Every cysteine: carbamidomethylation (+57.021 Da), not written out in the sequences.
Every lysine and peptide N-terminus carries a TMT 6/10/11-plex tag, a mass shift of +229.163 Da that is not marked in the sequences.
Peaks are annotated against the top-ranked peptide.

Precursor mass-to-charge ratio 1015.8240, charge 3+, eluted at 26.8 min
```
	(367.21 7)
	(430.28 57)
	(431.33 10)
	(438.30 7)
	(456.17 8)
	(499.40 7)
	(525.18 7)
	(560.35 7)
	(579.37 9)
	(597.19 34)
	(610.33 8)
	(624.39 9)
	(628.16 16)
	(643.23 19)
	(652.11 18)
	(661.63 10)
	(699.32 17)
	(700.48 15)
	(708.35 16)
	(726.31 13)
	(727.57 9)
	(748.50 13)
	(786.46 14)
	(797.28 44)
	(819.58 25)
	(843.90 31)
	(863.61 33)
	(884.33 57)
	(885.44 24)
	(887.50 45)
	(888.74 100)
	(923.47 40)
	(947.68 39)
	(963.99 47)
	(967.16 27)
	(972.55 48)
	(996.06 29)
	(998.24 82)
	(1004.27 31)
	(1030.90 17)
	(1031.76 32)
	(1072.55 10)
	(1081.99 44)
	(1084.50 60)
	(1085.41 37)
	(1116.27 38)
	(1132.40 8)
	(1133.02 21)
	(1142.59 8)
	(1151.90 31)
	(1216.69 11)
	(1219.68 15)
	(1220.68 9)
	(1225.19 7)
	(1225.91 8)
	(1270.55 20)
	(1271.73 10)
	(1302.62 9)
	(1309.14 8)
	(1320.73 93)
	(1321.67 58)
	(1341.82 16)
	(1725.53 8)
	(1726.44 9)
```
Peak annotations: y4 (430.28); y5 (597.19); y6 (726.31); y7 (797.28); y8 (884.33); y10 (1084.50); y12 (1270.55); y13 (1341.82); y17^2 (863.61); b4 (560.35); b6 (748.50); b7 (819.58); b8 (947.68); b10 (1132.40); b11 (1219.68); b11^2 (610.33); b12 (1320.73); b17^2 (888.74); b20^2 (1030.90); b21^2 (1081.99); b24^2 (1225.19); y5-H3PO4 (499.40); y5-H2O (579.37); y6-H3PO4 (628.16); y6-H2O (708.35); y7-H3PO4 (699.32); y8-H3PO4 (786.46); y9-H3PO4 (887.50); b12-H2O (1302.62); b16-H2O^2 (843.90); b19-H2O^2 (972.55); b21-H2O^2 (1072.55); b22-H2O^2 (1116.27); b23-H2O^2 (1151.90); y4 iso1 (431.33); y8 iso1 (885.44); y10 iso1 (1085.41); b11 iso1 (1220.68); y12 iso1 (1271.73); b12 iso1 (1321.67)
Matches:
#1 GTTATSAQANSTPTSVASVVTSAES[+79.9663]PASR | fairly high
Modified residues: phosphorylation on S25 | Formula: C118[13C]4H207N35[15N]O52P | Calculated monoisotopic mass: 3044.4502 Da | Precursor mass error: -0.0 ppm | Share of listed intensity explained: 71% | Bond coverage: 16 of 28 | Protein match: Transcriptional repressor p66-alpha (GATAD2A, Q86YP4) | Protein's organism: Homo sapiens | Measured neutral mass: 3044.450 Da

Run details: Derived from Homo sapiens. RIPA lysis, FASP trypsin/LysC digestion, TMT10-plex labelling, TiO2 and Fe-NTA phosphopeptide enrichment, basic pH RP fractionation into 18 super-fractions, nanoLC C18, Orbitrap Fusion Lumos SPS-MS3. The sample: strain: ALL-5 primary acute lymphoblastic leukemia cells; material: cells (G1 phase, elutriated); health: acute lymphoblastic leukemia; medium: Iscove's Modified Dulbecco's Medium with supplements; extract: phosphopeptide enriched (TiO2 and Fe-NTA). Proteins were proteolysed with trypsin. Source instrument: Orbitrap Fusion Lumos. Fragment masses are of low resolution, good to about 0.5 m/z.